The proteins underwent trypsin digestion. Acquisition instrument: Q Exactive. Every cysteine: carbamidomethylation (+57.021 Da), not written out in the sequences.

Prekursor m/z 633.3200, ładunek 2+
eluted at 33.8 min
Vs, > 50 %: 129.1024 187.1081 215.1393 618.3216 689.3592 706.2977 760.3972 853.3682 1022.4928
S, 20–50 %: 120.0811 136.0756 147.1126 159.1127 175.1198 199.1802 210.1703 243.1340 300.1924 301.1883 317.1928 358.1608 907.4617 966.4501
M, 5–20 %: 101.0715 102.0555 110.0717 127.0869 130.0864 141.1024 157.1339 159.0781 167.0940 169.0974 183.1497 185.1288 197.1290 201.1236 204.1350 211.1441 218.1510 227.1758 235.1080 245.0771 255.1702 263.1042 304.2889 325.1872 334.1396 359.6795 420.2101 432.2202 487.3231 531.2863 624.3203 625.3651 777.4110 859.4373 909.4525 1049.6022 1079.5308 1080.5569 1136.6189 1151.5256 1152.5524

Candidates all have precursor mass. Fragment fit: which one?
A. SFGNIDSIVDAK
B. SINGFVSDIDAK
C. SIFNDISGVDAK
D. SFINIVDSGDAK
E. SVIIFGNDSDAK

The peptide is SVIIFGNDSDAK (E). A count of matched b and y ions gives 3 for A, 4 for B, 3 for C, 3 for D and 9 for E.

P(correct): 0.99
Peak annotations:
120.0811  F immonium
129.1024  y1-H2O
130.0864  y1-NH3
147.1126  y1
159.1127  a2
169.0974  b2-H2O
187.1081  b2
201.1236  y2-NH3
218.1510  y2
300.1924  b3
420.2101  y4
624.3203  parent-H2O²⁺
706.2977  y7
853.3682  y8
966.4501  y9
1079.5308  y10